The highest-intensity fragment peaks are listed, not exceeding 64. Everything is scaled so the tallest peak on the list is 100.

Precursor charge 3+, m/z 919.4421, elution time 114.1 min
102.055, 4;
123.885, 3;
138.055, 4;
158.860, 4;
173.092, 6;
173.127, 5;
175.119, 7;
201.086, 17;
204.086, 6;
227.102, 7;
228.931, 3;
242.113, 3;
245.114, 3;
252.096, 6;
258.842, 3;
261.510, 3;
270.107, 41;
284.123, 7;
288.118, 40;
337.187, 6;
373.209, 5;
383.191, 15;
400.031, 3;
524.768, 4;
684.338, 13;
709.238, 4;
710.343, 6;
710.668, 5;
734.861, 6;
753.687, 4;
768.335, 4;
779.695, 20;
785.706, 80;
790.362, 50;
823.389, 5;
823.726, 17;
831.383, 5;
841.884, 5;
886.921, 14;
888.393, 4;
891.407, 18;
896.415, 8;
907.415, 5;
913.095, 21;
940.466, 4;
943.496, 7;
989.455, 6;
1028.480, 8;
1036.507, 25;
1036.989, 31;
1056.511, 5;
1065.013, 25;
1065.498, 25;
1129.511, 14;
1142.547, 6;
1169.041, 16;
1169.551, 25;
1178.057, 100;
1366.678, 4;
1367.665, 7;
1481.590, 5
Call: EASLPEGPGQQGHTPQLHTPSSSQER via the M+1 peak
Match probability: 90%
Modifications: none | Theoretical neutral mass: 2754.2957 Da | Cleavages seen: 11 of 25 | From protein: Specifically androgen-regulated gene protein (SARG, Q9BW04) | Location: 214-239 | Species: Homo sapiens
Fragment annotation: a1 (102.055), a2 (173.092), y1 (175.119), b2 (201.086), PE internal (227.102), b3-H2O (270.107), PEG internal (284.123), b3 (288.118), b4-H2O (383.191), y7 (790.362), y16-NH3 2+ (886.921), y8 (891.407), prec-H2O 3+ (913.095), y9 (1028.480), y19 2+ (1036.507), y20-NH3 2+ (1056.511), y20 2+ (1065.013), y21 2+ (1129.511), y22-H2O 2+ (1169.041), y22-NH3 2+ (1169.551), y22 2+ (1178.057), y12 (1366.678)

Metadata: The biological material was derived from Homo sapiens. Digest: trypsin. The fragmentation method was HCD.